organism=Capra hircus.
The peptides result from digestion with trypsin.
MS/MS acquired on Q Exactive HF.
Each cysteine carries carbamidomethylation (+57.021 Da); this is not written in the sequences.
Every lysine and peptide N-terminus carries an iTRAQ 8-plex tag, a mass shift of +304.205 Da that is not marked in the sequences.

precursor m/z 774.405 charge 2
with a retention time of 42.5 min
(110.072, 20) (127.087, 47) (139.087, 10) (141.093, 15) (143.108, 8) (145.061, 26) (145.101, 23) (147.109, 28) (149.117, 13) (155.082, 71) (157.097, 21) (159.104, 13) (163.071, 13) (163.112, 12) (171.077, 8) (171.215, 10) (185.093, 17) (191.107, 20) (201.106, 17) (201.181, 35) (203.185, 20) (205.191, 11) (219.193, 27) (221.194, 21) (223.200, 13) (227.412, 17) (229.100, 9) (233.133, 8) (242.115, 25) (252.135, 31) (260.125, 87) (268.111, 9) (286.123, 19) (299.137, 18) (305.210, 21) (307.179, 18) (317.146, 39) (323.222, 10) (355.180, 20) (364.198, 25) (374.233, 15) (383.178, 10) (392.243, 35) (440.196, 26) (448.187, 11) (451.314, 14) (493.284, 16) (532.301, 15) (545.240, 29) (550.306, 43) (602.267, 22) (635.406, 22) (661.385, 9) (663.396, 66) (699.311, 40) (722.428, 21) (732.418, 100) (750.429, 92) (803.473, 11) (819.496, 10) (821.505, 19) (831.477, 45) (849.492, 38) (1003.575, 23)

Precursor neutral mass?
Take the m/z, subtract 1.00728, multiply what remains by 2, and you get 1546.795 Da.

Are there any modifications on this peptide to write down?
No reportable modification.

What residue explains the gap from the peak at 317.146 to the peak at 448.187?
The gap is 131.041, which matches methionine (M), residue mass 131.040.

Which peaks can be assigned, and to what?
- 163.071: y2 +SG
- 260.125: y3 +P
- 317.146: y4 +G
- 448.187: y5 +M
- 545.240: y6 +P
- 602.267: y7 +G
- 699.311: y8 +P
- 392.243: b1 +S
- 493.284: b2 +T
- 550.306: b3 +G
- 663.396: b4 +I
- 750.429: b5 +S
- 849.492: b6 +V
- 1003.575: b8 +PG
- 145.061: y2-H2O
- 242.115: y3-H2O
- 299.137: y4-H2O
- 532.301: b3-H2O
- 732.418: b5-H2O
- 831.477: b6-H2O
- 635.406: a4
- 821.505: a6
- 127.087: int PG-CO
- 155.082: int PG
- 157.097: int PS-CO
- 185.093: int PS
- 201.106: int PM-CO
- 229.100: int PM
- 252.135: int PGP
- 286.123: int GPM
- 440.196: int PGPMG
- 305.210: intact tag

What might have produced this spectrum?
STGISVPGPMGPSG
Confidence: 99%

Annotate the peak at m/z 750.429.
The m/z 750.429 peak is b5, meaning the first 5 residues (STGIS), charge 1+.

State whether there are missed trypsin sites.
Missed cleavages: none.